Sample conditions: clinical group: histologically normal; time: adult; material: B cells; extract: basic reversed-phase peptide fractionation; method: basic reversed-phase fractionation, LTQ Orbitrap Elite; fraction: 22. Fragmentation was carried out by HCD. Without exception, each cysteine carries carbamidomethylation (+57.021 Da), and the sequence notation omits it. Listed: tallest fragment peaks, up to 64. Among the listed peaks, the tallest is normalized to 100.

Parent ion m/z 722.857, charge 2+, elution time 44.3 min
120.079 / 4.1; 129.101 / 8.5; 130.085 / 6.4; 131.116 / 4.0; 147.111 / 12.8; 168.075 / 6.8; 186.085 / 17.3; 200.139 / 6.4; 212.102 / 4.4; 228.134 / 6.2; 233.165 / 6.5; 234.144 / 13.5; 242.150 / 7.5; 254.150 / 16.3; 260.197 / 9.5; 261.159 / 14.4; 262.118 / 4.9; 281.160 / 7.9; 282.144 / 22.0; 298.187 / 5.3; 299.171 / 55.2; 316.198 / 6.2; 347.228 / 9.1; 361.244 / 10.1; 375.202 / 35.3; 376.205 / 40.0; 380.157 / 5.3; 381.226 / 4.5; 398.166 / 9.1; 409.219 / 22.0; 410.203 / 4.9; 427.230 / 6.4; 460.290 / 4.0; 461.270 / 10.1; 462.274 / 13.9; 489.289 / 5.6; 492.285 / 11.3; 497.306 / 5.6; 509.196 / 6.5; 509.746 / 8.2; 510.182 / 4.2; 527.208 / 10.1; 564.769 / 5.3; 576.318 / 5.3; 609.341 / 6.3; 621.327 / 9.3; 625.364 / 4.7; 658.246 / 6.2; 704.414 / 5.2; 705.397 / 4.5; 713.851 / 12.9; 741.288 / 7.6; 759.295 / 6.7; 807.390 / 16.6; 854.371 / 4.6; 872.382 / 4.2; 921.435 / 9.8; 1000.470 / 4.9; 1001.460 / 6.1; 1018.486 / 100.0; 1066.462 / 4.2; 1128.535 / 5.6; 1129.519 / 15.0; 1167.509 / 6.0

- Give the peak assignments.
  147.111 is y1 +K, 260.197 is y2 +L, 361.244 is y3 +T, 492.285 is y4 +M, 621.327 is y5 +E, 807.390 is y7 +GE, 921.435 is y8 +N, 1018.486 is y9 +P, 509.746 is y9++, 186.085 is b2 +QG, 299.171 is b3 +L, 427.230 is b4 +Q, 129.101 is y1-H2O, 130.085 is y1-NH3, 1000.470 is y9-H2O, 1001.460 is y9-NH3, 1128.535 is y10-H2O, 1129.519 is y10-NH3, 564.769 is y10-H2O++, 168.075 is b2-H2O, 281.160 is b3-H2O, 282.144 is b3-NH3, 409.219 is b4-H2O, 410.203 is b4-NH3, 1066.462 is b10-H2O, 1167.509 is b11-H2O, 713.851 is prec-H2O++, 212.102 is internal-PN, 242.150 is internal-LQ, 398.166 is internal-PNGE, 527.208 is internal-PNGEE, 658.246 is internal-PNGEEM

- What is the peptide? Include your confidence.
  QGLQPNGEEMTLK
How sure: very strong
Competing matches: none close

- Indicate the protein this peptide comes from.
  Ubiquitin-like modifier-activating enzyme 1 (UBA1, P22314), residues 961 to 973.

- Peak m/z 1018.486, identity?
  m/z 1018.486: y9, the last 9 residues (PNGEEMTLK), charge 1+.

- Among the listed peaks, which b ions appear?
  b2, b3 and b4.

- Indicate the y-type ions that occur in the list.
  y1, y2, y3, y4, y5, y7, y8 and y9.